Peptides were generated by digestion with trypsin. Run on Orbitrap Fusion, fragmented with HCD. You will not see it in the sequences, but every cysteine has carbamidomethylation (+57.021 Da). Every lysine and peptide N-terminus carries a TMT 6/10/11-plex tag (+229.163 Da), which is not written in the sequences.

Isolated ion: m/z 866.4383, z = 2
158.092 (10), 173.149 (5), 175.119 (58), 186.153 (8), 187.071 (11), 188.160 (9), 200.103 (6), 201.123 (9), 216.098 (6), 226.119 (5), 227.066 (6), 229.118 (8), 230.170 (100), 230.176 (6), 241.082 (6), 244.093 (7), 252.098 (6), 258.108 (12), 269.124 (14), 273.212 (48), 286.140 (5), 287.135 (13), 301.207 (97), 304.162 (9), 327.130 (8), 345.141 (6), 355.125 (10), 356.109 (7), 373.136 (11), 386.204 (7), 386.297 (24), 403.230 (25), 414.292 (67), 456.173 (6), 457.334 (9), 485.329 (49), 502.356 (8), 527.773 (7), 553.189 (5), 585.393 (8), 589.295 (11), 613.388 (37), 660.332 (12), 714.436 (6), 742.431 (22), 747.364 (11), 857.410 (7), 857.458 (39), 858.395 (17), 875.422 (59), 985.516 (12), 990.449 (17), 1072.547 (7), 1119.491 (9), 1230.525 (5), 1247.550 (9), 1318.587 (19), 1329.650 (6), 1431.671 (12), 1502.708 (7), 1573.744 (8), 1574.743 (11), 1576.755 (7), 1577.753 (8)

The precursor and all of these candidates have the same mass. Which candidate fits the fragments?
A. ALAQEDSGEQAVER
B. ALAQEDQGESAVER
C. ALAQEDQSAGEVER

Choose C, ALAQEDQSAGEVER.

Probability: 99%
Peaks accounted for: 230.170 is whole tag; 301.207 is b1; 414.292 is b2; 875.422 is y8; 175.119 is y1; 485.329 is b3; 273.212 is a1; 857.458 is b6; 613.388 is b4; 403.230 is y3; 386.297 is a2; 742.431 is b5; 1318.587 is y12; 858.395 is y8-NH3; 990.449 is y9; 287.135 is y2-NH3; 258.108 is QE internal; 660.332 is y6; 1431.671 is y13; 985.516 is b7; 589.295 is y5; 747.364 is y7; 373.136 is QED internal; 187.071 is GE internal; 158.092 is y1-NH3; 355.125 is QED-H2O internal; 1119.491 is y10; 304.162 is y2; 1247.550 is y11; 457.334 is a3; 201.123 is EV-CO internal; 229.118 is EV internal; 585.393 is a4; 857.410 is y8-H2O; 1072.547 is b8; 244.093 is DQ internal; 386.204 is y3-NH3; 200.103 is AQ internal; 1329.650 is b11; 345.141 is SAGE internal; 714.436 is a5; 216.098 is QS internal; 1230.525 is y11-NH3; 286.140 is GEV internal